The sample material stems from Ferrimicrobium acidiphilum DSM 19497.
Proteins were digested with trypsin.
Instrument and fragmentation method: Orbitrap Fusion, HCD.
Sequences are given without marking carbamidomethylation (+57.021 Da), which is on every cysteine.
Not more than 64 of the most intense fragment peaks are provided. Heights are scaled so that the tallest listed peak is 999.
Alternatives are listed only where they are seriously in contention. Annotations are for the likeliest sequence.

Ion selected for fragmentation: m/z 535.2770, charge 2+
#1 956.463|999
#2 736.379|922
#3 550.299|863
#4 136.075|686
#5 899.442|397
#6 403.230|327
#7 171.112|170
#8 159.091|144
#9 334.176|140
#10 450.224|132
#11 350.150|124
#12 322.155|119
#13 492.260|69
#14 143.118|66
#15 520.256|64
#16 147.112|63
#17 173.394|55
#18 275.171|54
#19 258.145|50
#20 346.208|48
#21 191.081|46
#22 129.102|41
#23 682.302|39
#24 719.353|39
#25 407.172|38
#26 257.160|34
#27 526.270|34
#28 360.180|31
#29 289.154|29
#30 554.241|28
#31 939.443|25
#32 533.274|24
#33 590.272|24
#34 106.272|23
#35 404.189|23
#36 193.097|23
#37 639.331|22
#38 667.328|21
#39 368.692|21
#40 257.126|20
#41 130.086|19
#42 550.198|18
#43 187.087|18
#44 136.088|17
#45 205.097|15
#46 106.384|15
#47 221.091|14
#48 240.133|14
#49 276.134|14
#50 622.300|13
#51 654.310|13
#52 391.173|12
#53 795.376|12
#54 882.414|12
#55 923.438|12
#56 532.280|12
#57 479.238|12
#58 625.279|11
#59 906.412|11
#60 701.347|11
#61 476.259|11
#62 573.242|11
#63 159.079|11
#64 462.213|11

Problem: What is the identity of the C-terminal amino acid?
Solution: The residue is lysine (K).

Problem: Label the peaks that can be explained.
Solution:
147.112 y1
275.171 y2
346.208 y3
403.230 y4
550.299 y5
736.379 y6
368.692 y6^2
899.442 y7
450.224 y7^2
956.463 y8
171.112 b2
334.176 b3
520.256 b4
667.328 b5
795.376 b7
923.438 b8
129.102 y1-18
130.086 y1-17
257.160 y2-18
258.145 y2-17
533.274 y5-17
719.353 y6-17
360.180 y6-17^2
882.414 y7-17
939.443 y8-17
906.412 b8-17
143.118 a2
492.260 a4
639.331 a5
526.270 precursor-18^2
193.097 int. GY-28
205.097 int. FG
221.091 int. GY
257.126 int. GAQ
276.134 int. FGA
322.155 int. YW-28
350.150 int. YW
407.172 int. GYW
462.213 int. WFGA
554.241 int. GYWF
136.075 immonium Y
159.091 immonium W

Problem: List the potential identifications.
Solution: LGYWFGAQK
Probability correct: 0.99
Competing matches: -

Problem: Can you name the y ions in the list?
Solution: y1, y2, y3, y4, y5, y6, y7 and y8.

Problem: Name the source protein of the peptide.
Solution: L-lysine--8-amino-7-oxononanoate transaminase (bioK1, A0A0D8FYE0), residues 263 to 271.

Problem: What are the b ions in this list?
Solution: b2, b3, b4, b5, b7 and b8.